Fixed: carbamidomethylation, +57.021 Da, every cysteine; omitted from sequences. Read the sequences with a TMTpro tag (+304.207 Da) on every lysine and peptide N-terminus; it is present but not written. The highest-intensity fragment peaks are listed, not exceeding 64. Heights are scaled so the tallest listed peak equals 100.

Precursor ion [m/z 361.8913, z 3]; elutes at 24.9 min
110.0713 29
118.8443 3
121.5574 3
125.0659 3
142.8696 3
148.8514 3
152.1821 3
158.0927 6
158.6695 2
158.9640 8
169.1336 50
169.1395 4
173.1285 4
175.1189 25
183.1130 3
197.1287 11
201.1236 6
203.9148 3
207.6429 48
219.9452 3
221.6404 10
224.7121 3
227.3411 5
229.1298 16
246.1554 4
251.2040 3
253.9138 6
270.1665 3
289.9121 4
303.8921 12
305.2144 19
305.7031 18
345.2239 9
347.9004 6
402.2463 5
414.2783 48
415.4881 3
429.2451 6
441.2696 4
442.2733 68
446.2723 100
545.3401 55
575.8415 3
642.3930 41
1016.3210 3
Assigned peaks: 175.12 y1 +R | 246.16 y2 +A | 345.22 y3 +V | 446.27 y4 +T | 545.34 y5 +V | 642.39 y6 +P | 442.27 b1 +H | 221.64 b1^2 | 270.17 b2^2 +P | 158.09 y1-17 | 229.13 y2-17 | 429.25 y4-17 | 414.28 a1 | 169.13 PV-28 internal | 173.13 VT-28 internal | 183.11 VT-18 internal | 197.13 PV internal | 201.12 VT internal | 110.07 Imm-H | 305.21 whole tag
Best candidate: HPVTVAR
Match confidence: 0.99
PTMs: only the fixed ones | Chemical formula: C42[13C]7H83N13[15N]2O12 | Calculated mass: 1082.6521 Da | Backbone bonds with an ion: 6 of 6 | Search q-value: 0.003 | Protein match: Versican core protein (Fragments) (Vcan, Q9ERB4) | Residues: 306-312 | Taxon: Rattus norvegicus | Measured neutral mass: 1082.652 Da | Residues whose order the peaks leave open: none

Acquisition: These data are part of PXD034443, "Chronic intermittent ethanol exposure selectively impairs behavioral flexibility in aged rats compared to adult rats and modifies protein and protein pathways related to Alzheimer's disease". The biological material was derived from Rattus norvegicus. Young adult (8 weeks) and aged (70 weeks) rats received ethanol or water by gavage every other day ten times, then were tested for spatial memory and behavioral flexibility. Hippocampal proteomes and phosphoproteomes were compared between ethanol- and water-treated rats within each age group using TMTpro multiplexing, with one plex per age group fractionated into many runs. Sample conditions: material: hippocampus; time: young adult (8 weeks old at start); tmt mix: ethanol gavage and water gavage rats; fraction: 2. The digest was prepared with trypsin. Data acquired on Q Exactive HF.